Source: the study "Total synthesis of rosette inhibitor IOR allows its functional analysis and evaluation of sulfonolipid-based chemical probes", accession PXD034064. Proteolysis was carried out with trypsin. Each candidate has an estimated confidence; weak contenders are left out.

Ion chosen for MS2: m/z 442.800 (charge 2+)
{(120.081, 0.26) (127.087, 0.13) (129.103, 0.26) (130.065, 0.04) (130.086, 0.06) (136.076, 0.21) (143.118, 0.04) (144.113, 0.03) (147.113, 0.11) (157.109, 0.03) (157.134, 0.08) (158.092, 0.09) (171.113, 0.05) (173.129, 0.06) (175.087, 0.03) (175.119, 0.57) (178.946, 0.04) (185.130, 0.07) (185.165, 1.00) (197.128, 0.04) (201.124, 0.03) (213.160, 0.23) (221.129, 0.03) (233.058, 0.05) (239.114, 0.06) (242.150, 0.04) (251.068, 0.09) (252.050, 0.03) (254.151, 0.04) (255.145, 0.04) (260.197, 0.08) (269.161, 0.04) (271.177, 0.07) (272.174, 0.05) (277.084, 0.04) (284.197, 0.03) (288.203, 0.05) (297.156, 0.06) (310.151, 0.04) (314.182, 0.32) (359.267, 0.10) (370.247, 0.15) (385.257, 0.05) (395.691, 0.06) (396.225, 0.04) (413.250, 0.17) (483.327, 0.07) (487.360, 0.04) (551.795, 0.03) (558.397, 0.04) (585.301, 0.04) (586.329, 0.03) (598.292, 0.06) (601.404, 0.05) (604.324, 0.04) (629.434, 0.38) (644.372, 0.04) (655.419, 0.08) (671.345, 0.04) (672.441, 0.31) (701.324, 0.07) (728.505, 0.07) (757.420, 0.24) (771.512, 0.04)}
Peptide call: LVAAK(carb)VIK
Match probability: 0.85
Also possible: something else (confidence 0.15)
Mods: carbamylation on K5
Elemental formula: C41H77N11O10
Intensity explained: 42%
From protein: ABC transporter ABCE1 (PTSG_08465, F2UJS2)
Position in protein: 499-506
Precursor neutral mass: 883.585 Da
Order not fixed by the main ion series: A4-K5
Identified fragments: 129.103 -> y1-H2O, 130.086 -> y1-NH3, 147.113 -> y1, 185.165 -> a2, 213.160 -> b2, 242.150 -> int. VAA, 260.197 -> y2, 284.197 -> b3, 314.182 -> int. AAK(carb), 359.267 -> y3, 413.250 -> int. VAAK(carb), 601.404 -> y5, 655.419 -> y6-NH3, 672.441 -> y6, 771.512 -> y7